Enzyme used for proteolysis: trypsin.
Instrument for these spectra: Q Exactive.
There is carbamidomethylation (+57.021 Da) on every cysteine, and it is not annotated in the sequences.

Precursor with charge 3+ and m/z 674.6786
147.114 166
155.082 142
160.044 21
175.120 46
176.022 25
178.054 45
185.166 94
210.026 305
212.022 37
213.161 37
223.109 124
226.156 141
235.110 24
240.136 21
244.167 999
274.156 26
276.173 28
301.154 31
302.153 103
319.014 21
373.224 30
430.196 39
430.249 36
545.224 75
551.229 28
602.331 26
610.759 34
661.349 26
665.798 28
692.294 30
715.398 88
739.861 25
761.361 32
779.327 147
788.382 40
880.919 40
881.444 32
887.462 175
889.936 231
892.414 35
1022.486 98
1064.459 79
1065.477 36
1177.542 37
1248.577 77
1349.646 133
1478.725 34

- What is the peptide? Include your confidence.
  GPFKTALGDISFDEKGDPK [99%]

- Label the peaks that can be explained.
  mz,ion
147.11,y_1
155.08,b_2
226.16,y_2-H2O
235.11,int. SF
244.17,y_2
274.16,a_3
276.17,int. FK
301.15,int. KGD
302.15,b_3
373.22,int. PFK
430.20,int. DEKG
430.25,b_4
602.33,b_6
739.86,b_14^2
788.38,y_7
887.46,b_9
889.94,b_17^2
1022.49,y_9
1478.73,b_14

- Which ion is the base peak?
  That's y_2 at m/z 244.167, in other words the last 2 residues (PK), charge 1+.